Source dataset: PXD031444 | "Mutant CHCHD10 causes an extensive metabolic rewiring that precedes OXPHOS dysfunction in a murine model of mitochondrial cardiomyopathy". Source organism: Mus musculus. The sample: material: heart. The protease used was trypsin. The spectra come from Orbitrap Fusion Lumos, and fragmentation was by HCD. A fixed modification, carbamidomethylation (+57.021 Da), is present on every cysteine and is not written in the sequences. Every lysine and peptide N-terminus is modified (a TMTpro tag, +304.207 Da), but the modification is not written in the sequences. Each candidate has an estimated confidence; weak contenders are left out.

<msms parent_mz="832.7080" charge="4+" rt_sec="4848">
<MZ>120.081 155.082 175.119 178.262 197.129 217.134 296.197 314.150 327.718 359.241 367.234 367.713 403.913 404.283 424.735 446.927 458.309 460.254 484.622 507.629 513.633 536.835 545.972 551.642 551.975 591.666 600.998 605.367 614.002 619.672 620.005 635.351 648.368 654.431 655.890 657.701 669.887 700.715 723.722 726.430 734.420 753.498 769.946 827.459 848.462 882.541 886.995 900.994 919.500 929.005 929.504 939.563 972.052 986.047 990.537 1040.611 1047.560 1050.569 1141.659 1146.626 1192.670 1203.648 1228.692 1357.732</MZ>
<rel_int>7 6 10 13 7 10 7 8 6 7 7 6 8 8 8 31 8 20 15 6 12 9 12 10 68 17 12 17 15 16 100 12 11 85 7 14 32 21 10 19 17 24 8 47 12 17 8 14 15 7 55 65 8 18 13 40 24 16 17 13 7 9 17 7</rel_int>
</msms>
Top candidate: KTFSHELSDFGLESTTGEVPVVAIR - 99%
Modified residues: only the fixed ones | Calculated monoisotopic mass: 3326.8008 Da | Intensity explained: 73% | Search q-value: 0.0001 | Protein: Protein disulfide-isomerase A3 (Pdia3, P27773) | Residues: 305-329 | Species: Mus musculus | Order taken from the database: K1-S4, P20-V21, A23-I24
What each peak is: 175.119 (y1), 359.241 (y3), 458.309 (y4), 654.431 (y6), 327.718 (y6²⁺), 753.498 (y7), 882.541 (y8), 939.563 (y9), 1040.611 (y10), 1141.659 (y11), 1228.692 (y12), 1357.732 (y13), 536.835 (b4²⁺), 605.367 (b5²⁺), 403.913 (b5³⁺), 669.887 (b6²⁺), 446.927 (b6³⁺), 726.430 (b7²⁺), 484.622 (b7³⁺), 769.946 (b8²⁺), 513.633 (b8³⁺), 827.459 (b9²⁺), 551.975 (b9³⁺), 900.994 (b10²⁺), 600.998 (b10³⁺), 929.504 (b11²⁺), 620.005 (b11³⁺), 986.047 (b12²⁺), 657.701 (b12³⁺), 1050.569 (b13²⁺), 700.715 (b13³⁺), 990.537 (b22³⁺), 197.129 (int VP), 296.197 (int VPV), 367.234 (int PVVA), 120.081 (Imm-F)